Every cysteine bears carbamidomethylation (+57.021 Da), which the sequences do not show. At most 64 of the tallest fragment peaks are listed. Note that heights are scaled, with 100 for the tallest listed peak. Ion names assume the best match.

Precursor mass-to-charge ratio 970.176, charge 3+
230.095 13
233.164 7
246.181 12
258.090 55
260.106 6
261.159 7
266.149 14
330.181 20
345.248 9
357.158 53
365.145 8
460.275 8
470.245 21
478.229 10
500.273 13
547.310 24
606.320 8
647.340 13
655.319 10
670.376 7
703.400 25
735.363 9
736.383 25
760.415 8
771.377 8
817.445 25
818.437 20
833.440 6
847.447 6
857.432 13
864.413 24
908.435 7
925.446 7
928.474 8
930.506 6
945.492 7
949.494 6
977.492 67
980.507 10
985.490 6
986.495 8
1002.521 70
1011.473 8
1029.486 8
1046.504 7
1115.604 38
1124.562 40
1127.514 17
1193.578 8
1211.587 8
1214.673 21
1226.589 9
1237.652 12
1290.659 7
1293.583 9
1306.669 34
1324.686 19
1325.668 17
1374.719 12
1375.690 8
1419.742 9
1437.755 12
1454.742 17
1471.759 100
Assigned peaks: 1471.759 = y14, 1002.521 = y10, 977.492 = b9, 258.090 = internal-PC, 357.158 = internal-PCV, 1124.562 = b10, 1115.604 = y11, 1306.669 = b12-18, 736.383 = y14^2+, 703.400 = y7, 817.445 = y8, 547.310 = y5, 864.413 = b8, 470.245 = internal-IPCV, 1214.673 = y12, 1324.686 = b12, 1454.742 = y14-17, 230.095 = internal-PC-28, 500.273 = internal-IKEE, 1437.755 = b13, 1237.652 = b11, 1374.719 = y13, 246.181 = y2, 655.319 = internal-PCVLGQ, 478.229 = b5, 735.363 = b7, 345.248 = y3, 1419.742 = b13-18, 460.275 = y4, 606.320 = b6, 928.474 = y9-17, 365.145 = b4, 986.495 = y10-17 13C, 945.492 = y9, 261.159 = internal-IF, 233.164 = internal-IF-28, 260.106 = internal-CV, 985.490 = y10-17, 949.494 = a9
Rank 1: GSYGIKEEIFLSIPCVLGQNGVSDVVK - confident
Modifications: only the fixed ones | Chemical formula: C130H210N32O41S | Matched intensity: 77% | Protein: Lactate dehydrogenase C (LDHC, A0AC11EIN3) | Residues: 279-305 | Organism: Ovis aries | Neutral mass: 2907.506 Da | Stretches of unproven order: G1-G4, G21-V22, V26-K27

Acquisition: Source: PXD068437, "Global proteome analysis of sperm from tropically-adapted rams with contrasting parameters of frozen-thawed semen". Material from Ovis aries was analysed. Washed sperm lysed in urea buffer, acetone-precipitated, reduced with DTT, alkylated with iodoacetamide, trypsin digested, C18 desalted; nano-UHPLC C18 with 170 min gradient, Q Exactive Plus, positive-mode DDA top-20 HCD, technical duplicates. For digestion, trypsin was used. Instrument for these spectra: Q Exactive Plus.